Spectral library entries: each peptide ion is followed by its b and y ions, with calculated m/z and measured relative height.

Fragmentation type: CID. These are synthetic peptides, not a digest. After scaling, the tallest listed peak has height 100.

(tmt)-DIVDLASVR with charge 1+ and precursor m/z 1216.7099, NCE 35
345.197   2 = b1, 432.257   2 = y4,
458.281   4 = b2, 545.341   62 = y5,
557.350   5 = b3, 660.367   3 = y6,
672.377   27 = b4, 759.436   2 = y7,
785.461   15 = b5, 856.498   21 = b6,
872.520   100 = y8, 943.530   15 = b7,
1042.598   10 = b8

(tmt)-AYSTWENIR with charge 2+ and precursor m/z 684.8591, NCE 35
288.203   9 = y2, 301.207   37 = b1,
402.246   60 = y3, 464.271   32 = b2,
531.289   9 = y4, 551.303   24 = b3,
652.350   64 = b4, 717.368   19 = y5,
818.416   22 = y6, 838.430   49 = b5,
905.448   53 = y7, 967.472   100 = b6,
1068.511   77 = y8, 1081.515   66 = b7,
1194.599   28 = b8

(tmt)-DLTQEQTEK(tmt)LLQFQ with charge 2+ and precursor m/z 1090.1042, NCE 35
345.197   4 = b1, 458.281   2 = b2,
559.329   4 = b3, 687.387   4 = b4,
766.422   22 = b9++, 816.430   8 = b5,
822.964   34 = b10++, 879.506   41 = b11++,
918.009   3 = y13++, 943.535   100 = b12++,
944.489   18 = b6, 1005.629   7 = y6,
1017.070   46 = b13++, 1045.536   4 = b7,
1134.672   2 = y7, 1174.579   7 = b8,
1235.720   4 = y8, 1363.778   4 = y9,
1492.821   3 = y10, 1531.837   3 = b9,
1620.879   2 = y11, 1644.921   2 = b10,
1721.927   2 = y12, 1758.005   5 = b11,
1835.011   3 = y13

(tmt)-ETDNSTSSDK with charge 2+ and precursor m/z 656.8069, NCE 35
262.140   11 = y2, 312.645   2 = y6++,
349.172   15 = y3, 359.213   7 = b1,
427.180   2 = y8++, 436.204   18 = y4,
460.260   5 = b2, 477.704   2 = y9++,
537.251   6 = y5, 575.287   100 = b3,
624.284   50 = y6, 689.330   14 = b4,
738.326   65 = y7, 776.362   24 = b5,
853.353   7 = y8, 877.410   22 = b6,
954.401   7 = y9, 964.442   19 = b7,
1051.474   11 = b8, 1166.501   45 = b9

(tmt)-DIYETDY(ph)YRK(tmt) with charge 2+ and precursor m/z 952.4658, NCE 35
345.197   37 = b1, 376.276   37 = y1,
458.281   25 = b2, 532.377   6 = y2,
577.776   4 = y6++, 621.345   25 = b3,
642.297   2 = y7++, 695.440   9 = y3,
723.829   24 = y8++, 750.387   49 = b4,
764.832   3 = b9++, 780.371   61 = y9++,
851.435   11 = b5, 938.470   70 = y4,
966.462   100 = b6, 1053.497   10 = y5,
1154.544   35 = y6, 1209.491   6 = b7,
1283.587   7 = y7, 1372.555   4 = b8,
1446.650   24 = y8, 1528.656   9 = b9,
1559.734   21 = y9

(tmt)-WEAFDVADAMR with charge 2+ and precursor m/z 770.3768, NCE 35
377.197   52 = y3, 389.182   1 = y7++,
416.250   14 = b1, 462.716   1 = y8++,
492.223   4 = y4, 545.292   28 = b2,
563.261   5 = y5, 616.329   17 = b3,
662.329   83 = y6, 763.398   3 = b4,
777.356   4 = y7, 878.425   100 = b5,
924.424   12 = y8, 977.493   14 = b6,
995.461   31 = y9, 1048.530   11 = b7,
1124.504   21 = y10, 1163.557   67 = b8,
1234.594   9 = b9, 1365.635   8 = b10

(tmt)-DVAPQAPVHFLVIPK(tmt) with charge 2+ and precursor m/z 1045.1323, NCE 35
345.197   10 = b1, 376.276   15 = y1,
444.266   13 = b2, 473.328   100 = y2,
515.303   28 = b3, 572.819   17 = b9++,
586.413   20 = y3, 612.355   1 = b4,
639.910   1 = y9++, 646.353   19 = b10++,
675.429   2 = y10++, 685.481   7 = y4,
702.896   28 = b11++, 739.458   2 = y11++,
740.414   18 = b5, 752.430   29 = b12++,
787.985   24 = y12++, 798.565   11 = y5,
808.972   4 = b13++, 811.451   33 = b6,
823.503   7 = y13++, 873.037   17 = y14++,
908.504   2 = b7, 945.633   11 = y6,
1007.572   15 = b8, 1082.692   9 = y7,
1144.631   13 = b9, 1278.814   20 = y9,
1291.700   10 = b10, 1349.851   5 = y10,
1404.784   10 = b11, 1503.852   29 = b12,
1574.962   20 = y12, 1616.936   53 = b13,
1645.999   3 = y13, 1713.989   3 = b14,
1745.068   2 = y14

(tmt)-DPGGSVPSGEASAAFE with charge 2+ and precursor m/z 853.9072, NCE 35
295.129   5 = y2, 345.197   9 = b1,
366.166   3 = y3, 437.203   1 = y4,
442.250   2 = b2, 499.271   2 = b3,
524.235   2 = y5, 556.293   3 = b4,
595.272   6 = y6, 643.325   6 = b5,
724.315   11 = y7, 742.393   100 = b6,
781.336   6 = y8, 839.446   4 = b7,
926.478   3 = b8, 965.421   76 = y10,
983.500   2 = b9, 1064.490   5 = y11,
1112.542   8 = b10, 1183.579   6 = b11,
1270.611   4 = b12, 1341.648   10 = b13,
1362.617   9 = y15, 1412.686   13 = b14